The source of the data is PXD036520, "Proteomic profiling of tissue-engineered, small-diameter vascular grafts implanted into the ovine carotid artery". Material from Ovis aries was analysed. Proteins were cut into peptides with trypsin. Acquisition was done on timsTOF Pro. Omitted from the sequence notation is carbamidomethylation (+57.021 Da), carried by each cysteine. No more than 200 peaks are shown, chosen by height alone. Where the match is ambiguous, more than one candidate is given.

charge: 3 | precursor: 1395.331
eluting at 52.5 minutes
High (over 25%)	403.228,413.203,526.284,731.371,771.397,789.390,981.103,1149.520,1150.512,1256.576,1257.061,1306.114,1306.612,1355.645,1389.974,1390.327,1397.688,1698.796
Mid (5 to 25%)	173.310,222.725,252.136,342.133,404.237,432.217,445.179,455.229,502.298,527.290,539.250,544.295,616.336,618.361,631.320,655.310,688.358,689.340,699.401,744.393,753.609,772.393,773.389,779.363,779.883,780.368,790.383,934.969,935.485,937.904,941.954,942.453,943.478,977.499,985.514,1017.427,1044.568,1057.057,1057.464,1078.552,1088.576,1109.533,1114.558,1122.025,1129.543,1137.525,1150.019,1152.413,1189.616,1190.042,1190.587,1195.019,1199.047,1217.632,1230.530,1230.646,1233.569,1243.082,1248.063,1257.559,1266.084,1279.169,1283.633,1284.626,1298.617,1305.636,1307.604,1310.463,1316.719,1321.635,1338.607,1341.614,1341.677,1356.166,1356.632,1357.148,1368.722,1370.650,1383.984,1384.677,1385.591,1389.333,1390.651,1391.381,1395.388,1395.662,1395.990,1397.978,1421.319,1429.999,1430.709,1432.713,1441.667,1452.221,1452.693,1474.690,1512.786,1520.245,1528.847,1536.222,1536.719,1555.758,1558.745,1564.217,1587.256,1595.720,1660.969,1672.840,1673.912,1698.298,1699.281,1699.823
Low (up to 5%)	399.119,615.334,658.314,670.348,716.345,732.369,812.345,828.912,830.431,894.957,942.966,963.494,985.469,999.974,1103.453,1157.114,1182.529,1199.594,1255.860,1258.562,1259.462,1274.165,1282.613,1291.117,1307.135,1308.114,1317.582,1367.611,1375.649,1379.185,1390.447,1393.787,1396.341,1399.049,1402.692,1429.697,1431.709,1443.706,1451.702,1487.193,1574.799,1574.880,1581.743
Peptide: unknown